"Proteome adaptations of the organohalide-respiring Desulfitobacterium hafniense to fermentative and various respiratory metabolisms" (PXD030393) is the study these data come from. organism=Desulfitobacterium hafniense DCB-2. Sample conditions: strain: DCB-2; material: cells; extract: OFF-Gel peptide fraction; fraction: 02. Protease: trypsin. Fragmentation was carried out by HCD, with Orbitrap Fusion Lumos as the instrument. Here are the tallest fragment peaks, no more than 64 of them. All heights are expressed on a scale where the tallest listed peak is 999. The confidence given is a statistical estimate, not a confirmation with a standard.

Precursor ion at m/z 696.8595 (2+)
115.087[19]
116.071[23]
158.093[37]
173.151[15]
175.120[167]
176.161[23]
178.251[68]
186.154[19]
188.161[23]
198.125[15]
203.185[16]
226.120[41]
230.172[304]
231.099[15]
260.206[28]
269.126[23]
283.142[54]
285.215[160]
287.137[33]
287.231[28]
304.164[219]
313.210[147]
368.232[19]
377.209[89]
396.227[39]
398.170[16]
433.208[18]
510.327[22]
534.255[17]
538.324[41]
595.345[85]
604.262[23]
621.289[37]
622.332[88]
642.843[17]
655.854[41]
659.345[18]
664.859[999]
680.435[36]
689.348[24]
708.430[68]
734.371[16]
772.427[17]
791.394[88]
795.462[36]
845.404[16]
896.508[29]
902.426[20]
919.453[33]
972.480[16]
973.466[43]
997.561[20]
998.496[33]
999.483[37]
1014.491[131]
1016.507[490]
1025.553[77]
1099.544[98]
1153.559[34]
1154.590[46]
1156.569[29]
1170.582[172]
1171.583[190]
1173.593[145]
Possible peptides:
* (tmt)-M(ox)PQGISTEER (confidence 0.99)
Modifications: a TMT 6/10/11-plex tag on the N-terminus and oxidation on M1
Chemical formula: C54[13C]4H98N15[15N]O21S
Calculated monoisotopic mass: 1391.6918 Da
Error: +9.1 ppm
Share of listed intensity explained: 64%
Protein: Cell divisionFtsK/SpoIIIE (Dhaf_2954, B8FYQ4)
Residues: 233-242
Peak identities:
* 175.120 = y1
* 304.164 = y2
* 433.208 = y3
* 534.255 = y4
* 621.289 = y5
* 734.371 = y6
* 791.394 = y7
* 919.453 = y8
* 1016.507 = y9
* 377.209 = b1
* 659.345 = b4
* 772.427 = b5
* 158.093 = y1-17
* 287.137 = y2-17
* 604.262 = y5-17
* 902.426 = y8-17
* 998.496 = y9-18
* 999.483 = y9-17
* 538.324 = b3-64
* 595.345 = b4-64
* 708.430 = b5-64
* 795.462 = b6-64
* 896.508 = b7-64
* 1025.553 = b8-64
* 1154.590 = b9-64
* 664.859 = precursor-64^2
* 283.142 = int(PQG)
* 396.227 = int(PQGI)
* 230.172 = intact tag